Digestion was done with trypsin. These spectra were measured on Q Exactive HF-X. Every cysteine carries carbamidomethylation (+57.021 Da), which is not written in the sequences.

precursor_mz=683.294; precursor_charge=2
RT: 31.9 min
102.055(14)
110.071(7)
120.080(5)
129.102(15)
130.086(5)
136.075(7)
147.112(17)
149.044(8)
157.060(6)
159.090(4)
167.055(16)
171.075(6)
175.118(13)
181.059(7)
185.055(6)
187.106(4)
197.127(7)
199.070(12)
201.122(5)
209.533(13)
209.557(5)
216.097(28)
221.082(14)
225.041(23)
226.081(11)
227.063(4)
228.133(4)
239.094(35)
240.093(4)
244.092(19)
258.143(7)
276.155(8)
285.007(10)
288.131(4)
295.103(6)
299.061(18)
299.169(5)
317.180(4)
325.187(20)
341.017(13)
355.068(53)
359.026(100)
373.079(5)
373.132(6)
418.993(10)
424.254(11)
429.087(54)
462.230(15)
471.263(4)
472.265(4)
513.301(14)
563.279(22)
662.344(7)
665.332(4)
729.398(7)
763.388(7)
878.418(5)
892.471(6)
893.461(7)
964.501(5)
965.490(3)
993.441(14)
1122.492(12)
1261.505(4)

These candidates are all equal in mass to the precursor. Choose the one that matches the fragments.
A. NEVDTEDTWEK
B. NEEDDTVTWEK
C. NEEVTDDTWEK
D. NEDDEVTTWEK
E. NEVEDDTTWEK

The peptide is NEEDDTVTWEK (B). Series b and y, matched ions: 6 for A, 11 for B, 8 for C, 7 for D and 6 for E.

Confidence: almost certain
What each peak is:
216.097: a2
563.279: y4
244.092: b2
147.112: y1
129.102: y1-H2O
462.230: y3
102.055: imm. E
993.441: y8
1122.492: y9
226.081: b2-H2O
276.155: y2
662.344: y5
258.143: y2-H2O
763.388: y6
373.132: b3
130.086: y1-NH3
878.418: y7
159.090: imm. W
227.063: b2-NH3